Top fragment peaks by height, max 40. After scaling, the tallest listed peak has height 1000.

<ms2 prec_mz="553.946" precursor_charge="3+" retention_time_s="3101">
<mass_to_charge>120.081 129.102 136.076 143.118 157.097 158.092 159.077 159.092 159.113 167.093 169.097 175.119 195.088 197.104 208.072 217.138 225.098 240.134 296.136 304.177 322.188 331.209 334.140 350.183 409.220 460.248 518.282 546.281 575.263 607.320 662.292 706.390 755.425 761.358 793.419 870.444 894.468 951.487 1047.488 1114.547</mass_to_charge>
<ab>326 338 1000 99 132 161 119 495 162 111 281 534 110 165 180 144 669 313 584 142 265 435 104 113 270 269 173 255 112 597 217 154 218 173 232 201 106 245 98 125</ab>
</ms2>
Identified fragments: 120.081 immonium F, 129.102 internal-GV-CO, 136.076 immonium Y, 157.097 internal-GV, 158.092 y(1)-NH3, 159.077 internal-GT, 175.119 y(1), 197.104 a(2), 225.098 b(2), 296.136 b(3), 322.188 internal-HAL, 331.209 y(3), 334.140 internal-FEG, 409.220 b(4), 460.248 y(4), 518.282 a(5), 546.281 b(5), 607.320 y(5), 706.390 y(6), 793.419 y(7), 894.468 y(8), 951.487 y(9), 1114.547 y(10)
Sequence: SHALHYGTSVFEGVR
Confidence in the match: confident
Modified residues: none
Theoretical neutral mass: 1658.8165 Da
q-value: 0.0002
Source protein: Branched-chain-amino-acid aminotransferase (ilvE, B4F1U2)
Order taken from the database: S1-H2, G13-V14

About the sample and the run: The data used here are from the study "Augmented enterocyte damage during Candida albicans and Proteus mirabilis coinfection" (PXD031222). The study covers Candida albicans and Proteus mirabilis HI4320. Recorded for this sample: strain: HI4320; medium: KBM cell culture medium; treatment: none (unconditioned medium); time: 5 h. Digest: trypsin. The instrument used was Q Exactive HF.